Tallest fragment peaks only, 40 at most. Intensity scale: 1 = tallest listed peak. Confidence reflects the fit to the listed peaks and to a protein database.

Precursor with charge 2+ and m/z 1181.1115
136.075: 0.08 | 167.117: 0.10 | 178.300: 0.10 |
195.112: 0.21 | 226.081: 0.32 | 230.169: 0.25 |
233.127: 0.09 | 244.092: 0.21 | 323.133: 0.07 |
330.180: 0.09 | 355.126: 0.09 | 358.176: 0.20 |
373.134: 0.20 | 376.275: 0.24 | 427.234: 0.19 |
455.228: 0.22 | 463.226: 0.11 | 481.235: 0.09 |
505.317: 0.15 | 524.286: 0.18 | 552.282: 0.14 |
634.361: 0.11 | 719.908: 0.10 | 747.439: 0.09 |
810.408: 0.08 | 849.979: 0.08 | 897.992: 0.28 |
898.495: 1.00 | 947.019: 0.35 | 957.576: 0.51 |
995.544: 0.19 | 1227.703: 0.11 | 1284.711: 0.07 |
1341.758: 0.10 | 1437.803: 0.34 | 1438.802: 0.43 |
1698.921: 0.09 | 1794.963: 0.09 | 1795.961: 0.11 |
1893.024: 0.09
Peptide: (+42.01)-SNEPPPPYPGGPTAPLLEEK(+229.16) [0.90]
Calculated mass: 2360.2103 Da | Source protein: Cell death-inducing p53-target protein 1 (Cdip1, Q9DB75) | Location: 2-21 | Taxon: Mus musculus
Assignments:
ion	m/z
y(6)+	957.576
y(12)+ isotope	1438.802
y(12)+	1437.803
b(2)-H2O+	226.081
y(15)++	897.992
intact tag	230.169
y(1)+	376.275
PPPY internal	455.228
b(2)+	244.092
b(3)+	373.134
PPY internal	358.176
y(2)+	505.317
PPPPY internal	552.282
y(15)+ isotope	1795.961
y(3)+	634.361
b(3)-H2O+	355.126
PGGPTA internal	481.235
y(4)+	747.439
y(15)+	1794.963
Imm-Y	136.075

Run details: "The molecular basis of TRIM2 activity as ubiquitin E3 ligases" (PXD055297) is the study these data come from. Species listed for the study: Homo sapiens and Mus musculus. Sample details: method: TMT isobaric labelling, high pH reversed-phase fractionation, nanoLC-MS/MS DDA; fraction: fraction 7. Protease: trypsin. Precursors were fragmented using HCD.